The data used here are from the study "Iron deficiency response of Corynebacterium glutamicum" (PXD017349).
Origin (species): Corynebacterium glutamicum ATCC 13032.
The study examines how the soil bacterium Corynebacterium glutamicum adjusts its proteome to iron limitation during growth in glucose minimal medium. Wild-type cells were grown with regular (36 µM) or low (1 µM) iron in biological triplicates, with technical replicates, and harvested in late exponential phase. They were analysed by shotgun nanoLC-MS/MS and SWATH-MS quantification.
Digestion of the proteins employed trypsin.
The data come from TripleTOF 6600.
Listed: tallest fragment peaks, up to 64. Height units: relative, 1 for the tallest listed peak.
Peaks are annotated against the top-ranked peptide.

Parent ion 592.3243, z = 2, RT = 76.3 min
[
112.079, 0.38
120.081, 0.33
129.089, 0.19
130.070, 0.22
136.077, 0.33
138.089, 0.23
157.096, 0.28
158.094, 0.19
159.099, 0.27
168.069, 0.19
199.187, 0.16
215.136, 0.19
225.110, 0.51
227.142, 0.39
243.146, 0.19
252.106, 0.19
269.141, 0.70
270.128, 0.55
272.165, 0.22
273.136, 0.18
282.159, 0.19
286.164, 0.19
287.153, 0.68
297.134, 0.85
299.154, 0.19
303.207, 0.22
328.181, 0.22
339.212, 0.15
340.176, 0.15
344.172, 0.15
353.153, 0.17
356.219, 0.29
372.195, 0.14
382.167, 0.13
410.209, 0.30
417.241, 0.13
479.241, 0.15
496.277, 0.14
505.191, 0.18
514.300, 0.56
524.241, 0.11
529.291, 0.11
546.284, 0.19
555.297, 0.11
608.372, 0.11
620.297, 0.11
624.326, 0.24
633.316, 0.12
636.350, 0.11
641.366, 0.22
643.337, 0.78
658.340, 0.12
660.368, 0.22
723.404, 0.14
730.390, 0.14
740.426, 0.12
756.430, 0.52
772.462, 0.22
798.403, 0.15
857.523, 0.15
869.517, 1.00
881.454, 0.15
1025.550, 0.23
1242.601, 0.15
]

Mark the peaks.
ion	m/z
y4+	514.300
y5+	643.337
y6+	756.430
y7+	869.517
b2-H2O+	297.134
a2+	287.153
internal LLE	356.219

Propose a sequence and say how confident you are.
{"QWLLELERP": "near certain, 98%"}

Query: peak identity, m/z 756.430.
Ion y6+ is the peak at m/z 756.430: the last 6 residues (LELERP), charge 1+.